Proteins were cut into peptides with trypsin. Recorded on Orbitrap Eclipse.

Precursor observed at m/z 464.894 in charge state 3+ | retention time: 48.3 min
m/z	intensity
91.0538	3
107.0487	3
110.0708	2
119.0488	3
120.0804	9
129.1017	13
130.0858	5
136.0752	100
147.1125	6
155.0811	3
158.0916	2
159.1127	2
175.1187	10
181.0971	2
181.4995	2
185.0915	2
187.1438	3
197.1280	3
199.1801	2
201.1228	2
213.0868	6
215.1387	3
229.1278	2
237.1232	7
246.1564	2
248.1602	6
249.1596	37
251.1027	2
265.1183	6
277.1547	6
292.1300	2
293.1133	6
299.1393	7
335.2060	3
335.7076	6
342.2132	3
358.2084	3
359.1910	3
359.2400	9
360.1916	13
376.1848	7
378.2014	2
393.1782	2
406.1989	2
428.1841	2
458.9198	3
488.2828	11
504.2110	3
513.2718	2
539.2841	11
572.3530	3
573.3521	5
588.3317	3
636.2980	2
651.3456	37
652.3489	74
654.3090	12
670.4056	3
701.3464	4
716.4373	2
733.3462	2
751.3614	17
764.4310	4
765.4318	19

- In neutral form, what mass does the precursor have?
  Subtract 1.00728 from the m/z and multiply the result by 3: 1391.660 Da.

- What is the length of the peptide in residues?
  It contains 11 residues.

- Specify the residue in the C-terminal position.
  K, that is, lysine.

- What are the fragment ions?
  136.08 immonium Y
751.36 y6
360.19 b3-H2O
129.10 y1-H2O
654.31 y5
539.28 y4
376.18 y6++
147.11 y1
248.16 y2
130.09 y1-NH3
215.14 b2
197.13 b2-H2O
359.19 y3-NH3
187.14 a2
504.21 int. PDYQ
358.21 y3-H2O
378.20 b3
733.35 y6-H2O
393.18 int. YQT
428.18 int. TYY
636.30 y5-H2O

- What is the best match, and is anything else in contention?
  LTYYTPDYQTK [secure, 99%]
Probable co-eluting peptide: YLYEIAR, 2+, precursor 464.25. Ions: y1 175.12, y2 246.16, b2 277.15, y3 359.24, y4 488.28, y5 651.35, y6 764.43